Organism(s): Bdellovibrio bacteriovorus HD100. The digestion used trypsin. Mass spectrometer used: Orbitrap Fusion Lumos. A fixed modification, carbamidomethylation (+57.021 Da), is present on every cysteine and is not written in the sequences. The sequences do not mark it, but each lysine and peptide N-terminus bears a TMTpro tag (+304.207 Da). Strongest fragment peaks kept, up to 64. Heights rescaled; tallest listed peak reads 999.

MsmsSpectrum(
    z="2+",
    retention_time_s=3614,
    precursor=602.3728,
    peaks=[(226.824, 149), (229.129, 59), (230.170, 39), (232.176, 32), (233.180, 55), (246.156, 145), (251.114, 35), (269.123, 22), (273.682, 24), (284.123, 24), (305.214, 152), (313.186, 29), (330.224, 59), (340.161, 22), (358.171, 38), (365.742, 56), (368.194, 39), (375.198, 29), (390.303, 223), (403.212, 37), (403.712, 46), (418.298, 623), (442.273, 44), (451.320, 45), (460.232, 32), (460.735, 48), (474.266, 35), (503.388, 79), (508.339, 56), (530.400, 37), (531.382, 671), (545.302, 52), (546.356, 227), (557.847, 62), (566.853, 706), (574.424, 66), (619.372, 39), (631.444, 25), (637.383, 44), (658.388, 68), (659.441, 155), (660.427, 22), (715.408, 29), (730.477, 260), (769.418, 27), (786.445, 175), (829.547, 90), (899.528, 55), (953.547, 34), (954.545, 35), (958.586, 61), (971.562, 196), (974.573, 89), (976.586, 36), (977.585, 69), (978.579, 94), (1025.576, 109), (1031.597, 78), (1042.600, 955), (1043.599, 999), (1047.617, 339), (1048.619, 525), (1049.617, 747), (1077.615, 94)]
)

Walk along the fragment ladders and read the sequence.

Precursor (2+) at m/z 602.3728: neutral mass 1202.731 Da.

With water plus a proton (19.018) as the starting point, the y ladder from the C-terminus reads:
y2 246.156: +227.138 = a gap that may be A + R, or L/I + N, or Q + V (this step gives no order)
y3 375.198: +129.042 = E
y4 474.266: +99.068 = V
y5 545.302: +71.036 = A
y6 658.388: +113.086 = L/I
y7 786.445: +128.057 = Q
From the last y ion to the whole peptide (MH+): 417.29 = L/I with the terminal +304.21

Beginning at a proton (1.007), read the b ions from the N-terminus:
b1 418.298: +417.291 = L/I with the terminal +304.21
b2 546.356: +128.058 = Q
b3 659.441: +113.085 = L/I
b4 730.477: +71.036 = A
b5 829.547: +99.070 = V
b6 958.586: +129.039 = E
Mass difference, last b ion to MH+ minus H2O: 227.14 = a gap that may be A + R, or L/I + N, or Q + V (this step gives no order)

So far the sequence reads LQLAVE[227.138], with masses in place of the unread parts. L is written for L/I.

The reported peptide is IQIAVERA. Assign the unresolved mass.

227.138 = RA (calculated 227.138)
Peptide mass: 1202.731 Da (calculated).

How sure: firm
Matched peaks: {"246.156": "y2", "375.198": "y3", "474.266": "y4", "545.302": "y5", "658.388": "y6", "786.445": "y7", "418.298": "b1", "546.356": "b2", "659.441": "b3", "730.477": "b4", "829.547": "b5", "958.586": "b6", "557.847": "b7++", "229.129": "y2-NH3", "358.171": "y3-NH3", "769.418": "y7-NH3", "390.303": "a1", "631.444": "a3", "313.186": "int. QIA", "305.214": "tag ion"}